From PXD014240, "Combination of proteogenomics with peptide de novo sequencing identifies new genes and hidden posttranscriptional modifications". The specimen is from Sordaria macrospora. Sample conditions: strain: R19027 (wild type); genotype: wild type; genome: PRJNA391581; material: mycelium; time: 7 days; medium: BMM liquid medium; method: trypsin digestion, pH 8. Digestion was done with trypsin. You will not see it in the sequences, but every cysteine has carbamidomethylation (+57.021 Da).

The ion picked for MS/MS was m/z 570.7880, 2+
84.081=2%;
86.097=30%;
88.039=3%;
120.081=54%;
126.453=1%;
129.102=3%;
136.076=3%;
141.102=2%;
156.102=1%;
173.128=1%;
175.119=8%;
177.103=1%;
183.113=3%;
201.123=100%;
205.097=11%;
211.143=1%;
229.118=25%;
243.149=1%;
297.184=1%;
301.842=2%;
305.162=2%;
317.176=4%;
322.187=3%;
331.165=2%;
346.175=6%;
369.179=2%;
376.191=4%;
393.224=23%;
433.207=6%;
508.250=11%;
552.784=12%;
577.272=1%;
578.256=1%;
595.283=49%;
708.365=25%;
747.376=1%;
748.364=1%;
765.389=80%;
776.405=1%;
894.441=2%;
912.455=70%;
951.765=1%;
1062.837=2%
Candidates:
1) DIFGLSDAFR: almost certain, 99%
Elemental formula: C52H77N13O16; Precursor error: +0.3 ppm; Bonds covered: 8 of 9; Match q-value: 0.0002; Species: Sordaria macrospora; Specificity: one end was not made by the enzyme
Peak labels:
ion	m/z
immonium L/I	86.097
a1	88.039
immonium F	120.081
y1	175.119
internal FG-CO	177.103
a2	201.123
internal FG	205.097
b2	229.118
y2-NH3	305.162
y2	322.187
y6-NH3²⁺	346.175
y3	393.224
b4	433.207
y4	508.250
y5-H2O	577.272
y5-NH3	578.256
y5	595.283
y6	708.365
y7-H2O	747.376
y7	765.389
y8-H2O	894.441
y8	912.455